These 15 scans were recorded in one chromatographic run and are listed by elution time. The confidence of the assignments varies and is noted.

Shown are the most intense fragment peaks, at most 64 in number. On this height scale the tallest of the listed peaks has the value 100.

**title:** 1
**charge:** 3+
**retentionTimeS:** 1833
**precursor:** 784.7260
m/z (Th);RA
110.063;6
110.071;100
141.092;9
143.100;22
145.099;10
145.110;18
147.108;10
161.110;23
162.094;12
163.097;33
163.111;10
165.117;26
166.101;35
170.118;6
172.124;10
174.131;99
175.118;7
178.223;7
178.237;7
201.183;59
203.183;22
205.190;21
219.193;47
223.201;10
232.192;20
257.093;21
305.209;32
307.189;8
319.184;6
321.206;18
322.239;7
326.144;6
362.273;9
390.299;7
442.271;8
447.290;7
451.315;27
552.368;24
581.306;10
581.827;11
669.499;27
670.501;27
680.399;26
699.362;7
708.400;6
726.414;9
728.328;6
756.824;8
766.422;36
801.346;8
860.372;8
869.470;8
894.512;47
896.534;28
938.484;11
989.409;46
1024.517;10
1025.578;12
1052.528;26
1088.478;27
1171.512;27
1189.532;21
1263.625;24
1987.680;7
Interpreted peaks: 451.315 y1, 552.368 y2, 896.534 y6, 1025.578 y7, 581.827 y8++, 699.362 b4, 860.372 b5, 989.409 b6, 1088.478 b7, 1189.532 b8, 728.328 b10++, 756.824 b11++, 1171.512 b8-H2O, 110.071 immonium H
Match: [+304.2054]-GSYSC[+58.0055]EVTHEGSTVTK[+304.2054] picked at isotope +1
Confidence: strong, 90%
Neutral mass: 2351.156 Da (M+1 peak)

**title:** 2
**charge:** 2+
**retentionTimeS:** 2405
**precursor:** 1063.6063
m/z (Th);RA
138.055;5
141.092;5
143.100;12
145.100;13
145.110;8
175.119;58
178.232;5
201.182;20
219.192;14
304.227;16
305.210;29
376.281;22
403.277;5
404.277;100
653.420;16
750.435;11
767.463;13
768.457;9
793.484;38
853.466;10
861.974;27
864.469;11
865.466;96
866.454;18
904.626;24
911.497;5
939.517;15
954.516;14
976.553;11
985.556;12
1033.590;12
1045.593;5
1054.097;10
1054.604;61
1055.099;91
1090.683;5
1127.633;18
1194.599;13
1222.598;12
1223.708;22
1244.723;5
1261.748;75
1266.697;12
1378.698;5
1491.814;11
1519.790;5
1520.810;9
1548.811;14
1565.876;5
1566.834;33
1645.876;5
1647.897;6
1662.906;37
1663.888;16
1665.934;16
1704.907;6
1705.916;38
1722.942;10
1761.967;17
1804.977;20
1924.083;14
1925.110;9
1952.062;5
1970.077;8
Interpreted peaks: 175.119 y1, 904.626 y5, 1090.683 y7, 1261.748 y9, 1722.942 y13, 861.974 y13++, 404.277 b1, 865.466 b5, 1222.598 b9, 1519.790 b12, 976.553 b13++, 1244.723 y9-NH3, 1704.907 y13-H2O, 1705.916 y13-NH3, 853.466 y13-NH3++, 376.281 a1, 1194.599 a9, 1491.814 a12, 1054.604 precursor-H2O++, 1055.099 precursor-NH3++, 305.210 intact tag
Match: [iTRAQ8plex]-VPINDGNGEAILK[iTRAQ8plex]R with a sodium ion in place of a proton (+21.982 Da); the site is not settled
Confidence: weak, 40%
Close rivals: another sequence or form - weak, 60%
Neutral mass: 2125.198 Da

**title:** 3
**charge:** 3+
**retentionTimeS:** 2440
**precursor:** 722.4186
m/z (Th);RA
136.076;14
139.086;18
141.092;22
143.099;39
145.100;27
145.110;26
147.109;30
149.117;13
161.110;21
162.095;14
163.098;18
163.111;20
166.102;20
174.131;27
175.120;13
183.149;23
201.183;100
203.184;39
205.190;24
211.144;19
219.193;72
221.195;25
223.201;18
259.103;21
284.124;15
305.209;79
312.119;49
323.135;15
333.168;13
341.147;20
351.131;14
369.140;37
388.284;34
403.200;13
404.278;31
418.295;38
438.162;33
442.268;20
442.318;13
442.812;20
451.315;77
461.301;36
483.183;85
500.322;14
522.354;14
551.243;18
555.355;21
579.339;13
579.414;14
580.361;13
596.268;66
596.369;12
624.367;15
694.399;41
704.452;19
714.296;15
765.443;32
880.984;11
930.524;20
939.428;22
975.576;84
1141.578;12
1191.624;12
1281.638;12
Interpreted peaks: 451.315 y1, 442.318 y2++, 418.295 b1, 939.428 b6
Match: [+304.2054]-ITC[+58.0055]SGDLLDK[+304.2054]K[+304.2054] picked at isotope +2
Confidence: very weak, 25%
Close rivals: another sequence or form - moderate, 75%
Neutral mass: 2164.234 Da (M+2 peak)

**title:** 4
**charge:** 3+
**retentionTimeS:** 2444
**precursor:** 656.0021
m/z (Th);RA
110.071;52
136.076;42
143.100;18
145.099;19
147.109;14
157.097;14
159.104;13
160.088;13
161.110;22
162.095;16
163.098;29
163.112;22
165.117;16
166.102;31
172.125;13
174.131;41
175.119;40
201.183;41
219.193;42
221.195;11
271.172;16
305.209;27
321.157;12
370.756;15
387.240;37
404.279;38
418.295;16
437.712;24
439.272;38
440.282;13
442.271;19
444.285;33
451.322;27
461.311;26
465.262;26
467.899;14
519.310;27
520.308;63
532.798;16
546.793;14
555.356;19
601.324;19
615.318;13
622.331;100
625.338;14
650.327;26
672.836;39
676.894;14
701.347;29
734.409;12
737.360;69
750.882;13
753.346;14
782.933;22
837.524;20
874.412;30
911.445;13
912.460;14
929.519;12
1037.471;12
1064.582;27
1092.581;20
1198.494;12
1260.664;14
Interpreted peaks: 175.119 y1, 622.331 y5, 737.360 y6, 874.412 y7, 437.712 y7++, 1037.471 y8, 1198.494 y9, 753.346 y12++, 461.311 b1, 929.519 b5, 465.262 b5++, 1092.581 b6, 546.793 b6++, 615.318 b7++, 672.836 b8++, 701.347 b9++, 750.882 b10++, 321.157 y2-NH3, 271.172 b2-NH3++, 1064.582 a6, 650.327 precursor-NH3+++, 157.097 int GV, 110.071 immonium H, 136.076 immonium Y
Match: [+304.2054]-RPPLC[+58.0055]YHN[+0.9840]GVQYR
Confidence: strong, 90%
Source protein: Thrombospondin-1 (THBS1, Q28178); Protein's organism: Bos taurus; Neutral mass: 1964.984 Da

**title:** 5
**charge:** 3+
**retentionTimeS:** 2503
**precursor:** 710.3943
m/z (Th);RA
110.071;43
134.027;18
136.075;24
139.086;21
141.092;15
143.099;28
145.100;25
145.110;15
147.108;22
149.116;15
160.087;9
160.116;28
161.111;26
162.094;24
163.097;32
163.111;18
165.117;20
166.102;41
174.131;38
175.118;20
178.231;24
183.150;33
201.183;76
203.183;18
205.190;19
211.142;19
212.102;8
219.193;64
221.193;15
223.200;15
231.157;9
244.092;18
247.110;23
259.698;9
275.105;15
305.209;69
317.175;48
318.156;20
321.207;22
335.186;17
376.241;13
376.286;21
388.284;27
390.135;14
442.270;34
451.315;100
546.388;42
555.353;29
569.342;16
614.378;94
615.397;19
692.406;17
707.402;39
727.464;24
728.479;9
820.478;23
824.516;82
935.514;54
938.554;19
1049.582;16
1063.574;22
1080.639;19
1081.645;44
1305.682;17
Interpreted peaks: 451.315 y1, 614.378 y2, 727.464 y3, 824.516 y4, 938.554 y5, 546.388 b2, 707.402 b3, 820.478 b4, 935.514 b5, 1063.574 b6, 1305.682 b8, 1049.582 y6-NH3, 136.075 immonium Y, 305.209 intact tag
Match: K[+304.2054]IC[+58.0055]LDQQNPLYK[+304.2054]
Confidence: strong, 90%
Neutral mass: 2128.161 Da

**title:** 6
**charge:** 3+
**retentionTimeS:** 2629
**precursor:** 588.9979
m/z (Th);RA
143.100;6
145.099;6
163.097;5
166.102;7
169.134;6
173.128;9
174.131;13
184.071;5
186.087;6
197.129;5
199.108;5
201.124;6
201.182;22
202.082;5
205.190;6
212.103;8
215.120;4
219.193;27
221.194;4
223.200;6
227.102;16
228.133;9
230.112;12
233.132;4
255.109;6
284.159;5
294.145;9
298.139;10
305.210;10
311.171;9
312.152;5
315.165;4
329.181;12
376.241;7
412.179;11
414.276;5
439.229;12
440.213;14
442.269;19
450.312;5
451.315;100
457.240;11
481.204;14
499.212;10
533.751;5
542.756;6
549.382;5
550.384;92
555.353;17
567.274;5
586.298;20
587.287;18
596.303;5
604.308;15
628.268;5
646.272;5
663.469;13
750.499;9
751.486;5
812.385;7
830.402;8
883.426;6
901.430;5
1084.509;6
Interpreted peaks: 451.315 y1, 550.384 y2, 663.469 y3, 750.499 y4, 230.112 b2, 329.181 b3, 457.240 b4, 604.308 b5, 830.402 b7, 901.430 b8, 212.103 b2-H2O, 311.171 b3-H2O, 312.152 b3-NH3, 439.229 b4-H2O, 440.213 b4-NH3, 586.298 b5-H2O, 587.287 b5-NH3, 812.385 b7-H2O, 883.426 b8-H2O, 1084.509 b10-H2O, 173.128 int TV-CO, 184.071 int NS-H2O, 186.087 int AN, 199.108 int PE-CO, 201.124 int TV, 202.082 int NS, 227.102 int PE, 228.133 int VQ, 298.139 int PEA, 315.165 int NSL, 412.179 int PEAN, 499.212 int PEANS, 305.210 intact tag
Match: QTVQFPEANSLVK[iTRAQ8plex]
Confidence: very strong, 99%
Molecular formula: C72[13C]7H129N20[15N]O24; Theoretical neutral mass: 1763.9725 Da; Neutral mass: 1763.972 Da

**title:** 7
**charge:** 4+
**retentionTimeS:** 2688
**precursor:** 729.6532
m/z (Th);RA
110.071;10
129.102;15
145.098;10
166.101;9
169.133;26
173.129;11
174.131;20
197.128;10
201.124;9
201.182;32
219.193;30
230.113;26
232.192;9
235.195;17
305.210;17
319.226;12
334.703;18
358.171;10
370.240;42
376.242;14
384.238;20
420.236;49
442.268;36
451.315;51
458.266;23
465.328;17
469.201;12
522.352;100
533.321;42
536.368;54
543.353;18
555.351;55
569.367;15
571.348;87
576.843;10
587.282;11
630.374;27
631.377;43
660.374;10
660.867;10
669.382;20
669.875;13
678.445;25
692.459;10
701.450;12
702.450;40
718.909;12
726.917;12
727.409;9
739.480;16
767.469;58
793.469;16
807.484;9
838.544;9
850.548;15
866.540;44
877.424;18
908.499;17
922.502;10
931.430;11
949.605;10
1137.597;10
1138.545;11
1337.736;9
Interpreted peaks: none
Match: not identified
Neutral mass: 2914.584 Da

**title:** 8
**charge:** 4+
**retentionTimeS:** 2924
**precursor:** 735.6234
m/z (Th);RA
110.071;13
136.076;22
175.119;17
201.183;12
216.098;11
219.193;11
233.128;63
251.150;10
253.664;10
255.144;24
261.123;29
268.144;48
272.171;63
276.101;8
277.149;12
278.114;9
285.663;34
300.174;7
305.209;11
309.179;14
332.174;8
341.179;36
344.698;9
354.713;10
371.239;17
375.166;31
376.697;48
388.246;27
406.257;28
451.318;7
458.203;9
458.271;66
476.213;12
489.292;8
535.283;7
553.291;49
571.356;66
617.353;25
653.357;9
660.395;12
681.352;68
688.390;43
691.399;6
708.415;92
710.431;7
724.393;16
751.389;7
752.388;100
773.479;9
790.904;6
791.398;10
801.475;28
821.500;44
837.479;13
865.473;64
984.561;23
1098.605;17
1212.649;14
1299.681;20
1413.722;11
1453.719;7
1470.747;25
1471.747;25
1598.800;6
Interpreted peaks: 175.119 y1, 272.171 y2, 371.239 y3, 458.271 y4, 571.356 y5, 708.415 y6, 354.713 y6++, 821.500 y7, 984.561 y8, 1098.605 y9, 1212.649 y10, 1299.681 y11, 1413.722 y12, 1470.747 y13, 1598.800 y14, 406.257 b1, 553.291 b2, 681.352 b3, 752.388 b4, 865.473 b5, 255.144 y2-NH3, 1453.719 y13-NH3, 790.904 y14-H2O++, 791.398 y14-NH3++, 535.283 b2-H2O, 617.353 b3-CH4SO, 688.390 b4-CH4SO, 801.475 b5-CH4SO, 653.357 a3, 724.393 a4, 837.479 a5, 216.098 int NT, 233.128 int PY-CO, 251.150 int LH, 261.123 int PY, 276.101 int M[Oxidation]Q, 278.114 int YN, 375.166 int PYN, 476.213 int PYNT, 110.071 immonium H, 136.076 immonium Y, 1471.747 y13 isotope
Match: [iTRAQ8plex]-TM[Oxidation]QALPYNTQGNSNNYLHLSVPR picked at isotope +1
Confidence: strong, 95%
Molecular formula: C120[13C]7H200N37[15N]O40S; Theoretical neutral mass: 2937.4710 Da; Source protein: Complement C3 (C3, Q2UVX4); Protein's organism: Bos taurus; Neutral mass: 2938.464 Da (M+1 peak)

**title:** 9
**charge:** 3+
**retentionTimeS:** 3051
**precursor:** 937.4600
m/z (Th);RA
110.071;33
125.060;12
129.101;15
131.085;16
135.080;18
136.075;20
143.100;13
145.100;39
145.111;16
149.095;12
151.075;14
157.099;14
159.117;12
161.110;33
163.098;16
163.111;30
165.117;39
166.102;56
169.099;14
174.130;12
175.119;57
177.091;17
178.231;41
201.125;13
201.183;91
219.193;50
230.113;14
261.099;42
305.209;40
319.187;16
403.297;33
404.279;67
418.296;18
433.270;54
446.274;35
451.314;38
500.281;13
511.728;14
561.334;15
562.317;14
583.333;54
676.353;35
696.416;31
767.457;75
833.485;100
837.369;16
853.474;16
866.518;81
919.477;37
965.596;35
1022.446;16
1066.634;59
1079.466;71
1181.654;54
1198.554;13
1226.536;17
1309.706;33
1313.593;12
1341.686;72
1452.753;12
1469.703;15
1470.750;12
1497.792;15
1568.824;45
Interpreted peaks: 175.119 y1, 446.274 y4, 583.333 y5, 696.416 y6, 767.457 y7, 866.518 y8, 965.596 y9, 1066.634 y10, 1181.654 y11, 1309.706 y12, 1497.792 y14, 433.270 b1, 561.334 b2, 676.353 b3, 837.369 b4, 1022.446 b6, 1079.466 b7, 1226.536 b8, 1313.593 b9, 110.071 immonium H
Match: [+304.2054]-QQN[+0.9840]C[+58.0055]QGGFSSTQDTVVALHALSR
Confidence: moderate, 65%
Close rivals: [+304.2054]-QQ[+0.9840]NC[+58.0055]QGGFSSTQDTVVALHALSR - very weak, 25%
Positional isomers that this scan does not fully resolve.
Source protein: Alpha-2-macroglobulin (A2M, Q7SIH1); Protein's organism: Bos taurus; Neutral mass: 2809.358 Da

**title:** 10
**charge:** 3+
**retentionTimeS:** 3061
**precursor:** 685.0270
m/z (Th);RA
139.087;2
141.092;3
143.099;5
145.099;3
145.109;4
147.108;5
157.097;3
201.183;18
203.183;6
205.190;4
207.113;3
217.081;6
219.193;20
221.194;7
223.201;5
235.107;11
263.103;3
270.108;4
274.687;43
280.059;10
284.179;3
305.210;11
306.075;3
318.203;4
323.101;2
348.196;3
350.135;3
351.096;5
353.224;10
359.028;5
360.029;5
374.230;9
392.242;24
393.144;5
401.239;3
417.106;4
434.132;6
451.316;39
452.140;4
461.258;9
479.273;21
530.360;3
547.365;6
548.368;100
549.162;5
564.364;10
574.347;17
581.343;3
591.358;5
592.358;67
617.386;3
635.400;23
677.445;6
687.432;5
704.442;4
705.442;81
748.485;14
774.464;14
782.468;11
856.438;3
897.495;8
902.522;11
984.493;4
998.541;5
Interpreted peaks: 451.316 y1, 548.368 y2, 274.687 y2++, 635.400 y3, 318.203 y3++, 782.468 y4, 897.495 y5, 998.541 y6, 392.242 b1, 479.273 b2, 592.358 b3, 705.442 b4, 856.438 b5, 984.493 b6, 530.360 y2-H2O, 617.386 y3-H2O, 574.347 b3-H2O, 687.432 b4-H2O, 564.364 a3, 677.445 a4, 207.113 int FS-CO, 217.081 int TD, 235.107 int FS, 263.103 int DF, 280.059 int C[+47.9847]Q, 350.135 int DFS, 351.096 int C[+47.9847]QA, 393.144 int IC[+47.9847]Q, 452.140 int C[+47.9847]QAT, 305.210 intact tag
Match: [+304.2054]-SSLIC[+47.9847]QATDFSPK[+304.2054]
Confidence: weak, 40%
Close rivals: another sequence or form - weak, 60%
Neutral mass: 2052.059 Da

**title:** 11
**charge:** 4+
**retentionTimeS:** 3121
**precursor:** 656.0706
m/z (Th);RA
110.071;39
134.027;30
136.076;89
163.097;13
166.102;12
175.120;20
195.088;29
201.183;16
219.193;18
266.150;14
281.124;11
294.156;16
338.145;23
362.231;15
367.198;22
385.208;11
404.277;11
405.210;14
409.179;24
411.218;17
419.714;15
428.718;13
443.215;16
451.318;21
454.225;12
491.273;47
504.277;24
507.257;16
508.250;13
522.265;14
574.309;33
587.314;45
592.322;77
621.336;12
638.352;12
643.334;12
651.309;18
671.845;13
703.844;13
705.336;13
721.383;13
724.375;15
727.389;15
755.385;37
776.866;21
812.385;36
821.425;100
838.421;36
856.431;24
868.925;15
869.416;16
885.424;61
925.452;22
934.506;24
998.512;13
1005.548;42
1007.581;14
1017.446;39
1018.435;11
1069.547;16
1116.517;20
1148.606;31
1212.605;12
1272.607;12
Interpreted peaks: 175.120 y1, 405.210 y3, 504.277 y4, 651.309 y5, 885.424 y7, 443.215 y7++, 998.512 y8, 1069.547 y9, 1212.605 y10, 703.844 y12++, 362.231 b1, 491.273 b2, 592.322 b3, 755.385 b4, 856.431 b5, 1017.446 b6, 1116.517 b7, 1272.607 b9, 705.336 b10++, 776.866 b11++, 812.385 b12++, 868.925 b13++, 587.314 y5-CH4SO, 724.375 y6-CH4SO, 821.425 y7-CH4SO, 411.218 y7-CH4SO++, 934.506 y8-CH4SO, 1005.548 y9-CH4SO, 1148.606 y10-CH4SO, 671.845 y12-CH4SO++, 574.309 b3-H2O, 838.421 b5-H2O, 727.389 a4, 195.088 int GH, 281.124 int HE[+14.0157], 294.156 int VGH, 338.145 int GHE[+14.0157], 409.179 int GHE[+14.0157]A, 110.071 immonium H, 136.076 immonium Y
Match: [+304.2054]-GETYTC[+58.0055]VVGHE[+14.0157]ALPHM[+15.9949]VTER
Confidence: weak, 40%
Close rivals: another sequence or form - weak, 60%
Neutral mass: 2620.253 Da

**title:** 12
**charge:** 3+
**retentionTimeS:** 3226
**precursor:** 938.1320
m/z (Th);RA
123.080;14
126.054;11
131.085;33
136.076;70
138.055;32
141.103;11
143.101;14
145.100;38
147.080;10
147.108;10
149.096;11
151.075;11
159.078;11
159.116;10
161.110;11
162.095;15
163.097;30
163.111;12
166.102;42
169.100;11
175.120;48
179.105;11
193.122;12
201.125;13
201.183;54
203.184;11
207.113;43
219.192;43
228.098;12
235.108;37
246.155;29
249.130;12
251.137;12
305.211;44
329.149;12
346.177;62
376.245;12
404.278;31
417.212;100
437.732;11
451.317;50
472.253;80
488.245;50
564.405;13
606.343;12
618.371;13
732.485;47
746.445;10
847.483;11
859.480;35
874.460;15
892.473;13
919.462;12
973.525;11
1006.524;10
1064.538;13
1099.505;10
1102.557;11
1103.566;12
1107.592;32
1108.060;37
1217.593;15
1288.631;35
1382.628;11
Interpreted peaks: 175.120 y1, 859.480 y8, 973.525 y9, 1102.557 y10, 1217.593 y11, 1288.631 y12, 404.278 b1, 606.343 b3, 892.473 b7, 874.460 b7-H2O, 305.211 intact tag, 1103.566 y10 isotope
Match: [iTRAQ8plex]-VSN[Deamidated]GAGTM[Oxidation]SVSLVADENPFAQGALR
Confidence: strong, 90%
Molecular formula: C112[13C]7H194N33[15N]O42S; Theoretical neutral mass: 2811.4016 Da; Source protein: Gelsolin (GSN, Q3SX14); Protein's organism: Bos taurus; Neutral mass: 2811.374 Da

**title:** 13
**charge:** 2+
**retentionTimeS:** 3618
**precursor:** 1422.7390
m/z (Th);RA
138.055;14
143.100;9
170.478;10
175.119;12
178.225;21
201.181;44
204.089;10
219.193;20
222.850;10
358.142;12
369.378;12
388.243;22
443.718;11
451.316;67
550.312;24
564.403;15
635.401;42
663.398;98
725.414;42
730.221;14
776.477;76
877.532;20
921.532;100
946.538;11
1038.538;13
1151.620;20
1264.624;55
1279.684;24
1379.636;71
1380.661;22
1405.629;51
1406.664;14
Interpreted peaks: 451.316 y1, 564.403 y2, 725.414 y3, 921.532 y5, 550.312 b3, 663.398 b4, 776.477 b5, 877.532 b6, 1038.538 b7, 1151.620 b8, 1279.684 b9, 635.401 a4, 358.142 int PVC[+58.0055]
Match: [+304.2054]-TSGLITC[+58.0055]LQN[+0.9840]GWSAQPVC[+58.0055]IK[+304.2054]
Confidence: weak, 60%
Close rivals: [+304.2054]-TSGLITC[+58.0055]LQNGWSAQPVC[+58.0055]IK[+304.2054] picked at isotope +1 - very weak, 20%; [+304.2054]-TSGLITC[+58.0055]LQNGWSAQ[+0.9840]PVC[+58.0055]IK[+304.2054] - very weak, 10%
The extra dalton could be deamidation or an isotope peak.
Source protein: Sushi domain-containing protein (LOC100336868, F1MC45); Protein's organism: Bos taurus; Neutral mass: 2843.463 Da

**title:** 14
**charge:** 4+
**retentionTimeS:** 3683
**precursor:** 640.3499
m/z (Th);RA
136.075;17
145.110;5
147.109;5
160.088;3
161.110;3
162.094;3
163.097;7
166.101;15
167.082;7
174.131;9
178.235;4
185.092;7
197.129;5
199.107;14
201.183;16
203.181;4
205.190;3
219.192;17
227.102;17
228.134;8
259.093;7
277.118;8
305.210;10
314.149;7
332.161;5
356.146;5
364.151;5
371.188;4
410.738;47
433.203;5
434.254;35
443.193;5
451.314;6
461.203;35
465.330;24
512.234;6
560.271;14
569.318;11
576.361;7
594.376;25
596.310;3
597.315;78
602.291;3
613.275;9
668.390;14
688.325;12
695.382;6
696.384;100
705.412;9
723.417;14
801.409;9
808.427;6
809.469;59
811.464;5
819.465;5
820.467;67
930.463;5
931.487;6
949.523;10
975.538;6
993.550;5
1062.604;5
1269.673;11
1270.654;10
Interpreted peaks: 451.314 y1, 594.376 y2, 723.417 y3, 820.467 y4, 410.738 y4++, 949.523 y5, 1062.604 y6, 434.254 b1, 597.315 b2, 696.384 b3, 809.469 b4, 993.550 b6, 1269.673 b8, 576.361 y2-H2O, 705.412 y3-H2O, 931.487 y5-H2O, 975.538 b6-H2O, 569.318 a2, 668.390 a3, 167.082 int PS-H2O, 185.092 int PS, 199.107 int EP-CO, 227.102 int EP, 228.134 int VQ, 277.118 int FE, 314.149 int PSF-H2O, 332.161 int PSF, 356.146 int EPE, 364.151 int SFE, 461.203 int PSFE, 560.271 int PSFEV, 688.325 int PSFEVQ, 136.075 immonium Y, 305.210 intact tag
Match: [iTRAQ8plex]-EYVLPSFEVQLEPEE[Methyl]K[iTRAQ8plex]
Confidence: strong, 90%
Molecular formula: C104[13C]14H184N24[15N]2O36; Theoretical neutral mass: 2557.3777 Da; Source protein: Complement C3 (C3, Q2UVX4); Protein's organism: Bos taurus; Neutral mass: 2557.370 Da

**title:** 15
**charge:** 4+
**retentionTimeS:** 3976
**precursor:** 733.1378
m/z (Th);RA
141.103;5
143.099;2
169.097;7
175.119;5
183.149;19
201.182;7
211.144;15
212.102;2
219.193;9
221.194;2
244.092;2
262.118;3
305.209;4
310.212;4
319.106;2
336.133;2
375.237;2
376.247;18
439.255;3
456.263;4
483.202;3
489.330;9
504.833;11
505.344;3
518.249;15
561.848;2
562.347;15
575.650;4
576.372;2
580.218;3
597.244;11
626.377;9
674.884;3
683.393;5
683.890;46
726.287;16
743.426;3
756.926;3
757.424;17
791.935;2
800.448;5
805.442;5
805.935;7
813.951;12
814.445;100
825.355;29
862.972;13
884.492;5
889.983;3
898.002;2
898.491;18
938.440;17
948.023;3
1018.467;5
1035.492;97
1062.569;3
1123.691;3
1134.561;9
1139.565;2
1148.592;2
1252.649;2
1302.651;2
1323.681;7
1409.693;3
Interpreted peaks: none
Match: no peptide assigned
Neutral mass: 2928.522 Da

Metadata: Sampled organism(s): Bos taurus. The study examines how infection with the liver fluke Fasciola gigantica changes the serum proteome of water buffaloes, in search of diagnostic biomarkers. Infected and mock-infected buffaloes were sampled at 3, 42 and 70 days post-infection, and pooled serum samples were compared by iTRAQ 8-plex labelling. Selected proteins were then validated by PRM. Serum depleted of abundant proteins (ProteoMiner), trypsin digested, iTRAQ 8-plex labelled, pooled, high-pH reversed-phase fractionated; nanoLC C18 on Orbitrap Fusion Lumos, positive DDA. Recorded for this sample: material: serum; extract: abundant protein depletion (ProteoMiner), tryptic peptides. Protease for the digest: trypsin. Dissociation method: HCD.